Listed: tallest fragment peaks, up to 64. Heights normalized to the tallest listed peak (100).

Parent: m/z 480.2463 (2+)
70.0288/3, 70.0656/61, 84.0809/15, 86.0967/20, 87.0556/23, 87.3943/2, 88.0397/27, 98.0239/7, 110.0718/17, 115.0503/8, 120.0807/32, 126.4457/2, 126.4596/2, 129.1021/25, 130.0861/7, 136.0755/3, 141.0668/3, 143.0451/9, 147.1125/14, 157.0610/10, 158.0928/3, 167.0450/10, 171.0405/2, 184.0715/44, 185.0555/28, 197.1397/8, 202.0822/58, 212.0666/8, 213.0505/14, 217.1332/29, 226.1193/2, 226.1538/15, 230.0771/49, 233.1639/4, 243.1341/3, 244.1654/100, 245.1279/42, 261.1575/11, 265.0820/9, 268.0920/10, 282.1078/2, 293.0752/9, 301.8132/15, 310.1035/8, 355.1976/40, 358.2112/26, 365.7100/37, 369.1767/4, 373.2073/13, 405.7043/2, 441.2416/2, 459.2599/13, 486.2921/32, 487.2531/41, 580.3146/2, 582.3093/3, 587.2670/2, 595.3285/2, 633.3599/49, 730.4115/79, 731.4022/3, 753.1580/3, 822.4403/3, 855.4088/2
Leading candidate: NDPFIEPK
Probability: 99%
Mods: none
Formula: C44H66N10O14
Theoretical neutral mass: 958.4760 Da
Precursor mass error: +2.1 ppm
Intensity explained: 78%
Bond coverage: 6 of 7
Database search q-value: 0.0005
From protein: Glyceraldehyde-3-phosphate dehydrogenase (GPD, Q8WZN0)
Position in protein: 33-40
Precursor neutral mass: 958.478 Da
Order not fixed by the main ion series: N1-D2
Ion assignments: {"147.1125": "y1", "244.1654": "y2", "373.2073": "y3", "486.2921": "y4", "633.3599": "y5", "730.4115": "y6", "365.7100": "y6++", "230.0771": "b2", "129.1021": "y1-H2O", "130.0861": "y1-NH3", "226.1538": "y2-H2O", "355.1976": "y3-H2O", "212.0666": "b2-H2O", "213.0505": "b2-NH3", "310.1035": "b3-NH3", "87.0556": "a1", "202.0822": "a2", "217.1332": "int PF-CO", "233.1639": "int FI-CO", "243.1341": "int IE", "245.1279": "int PF", "261.1575": "int FI", "358.2112": "int PFI", "487.2531": "int PFIE", "70.0656": "P immonium", "84.0809": "K-NH3 immonium", "86.0967": "L/I immonium", "88.0397": "D immonium", "120.0807": "F immonium"}

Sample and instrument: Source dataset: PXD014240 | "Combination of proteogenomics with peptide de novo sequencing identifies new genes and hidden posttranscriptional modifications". Organism of origin: Sordaria macrospora. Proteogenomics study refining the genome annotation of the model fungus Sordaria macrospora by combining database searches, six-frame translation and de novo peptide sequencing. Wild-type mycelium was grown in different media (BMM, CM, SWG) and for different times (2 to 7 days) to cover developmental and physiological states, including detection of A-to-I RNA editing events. Experimental condition: strain: R19027 (wild type); genotype: wild type; genome: PRJNA391581; material: mycelium; time: 7 days; medium: BMM liquid medium; method: trypsin digestion, pH 8. Enzymatic digestion was performed using trypsin.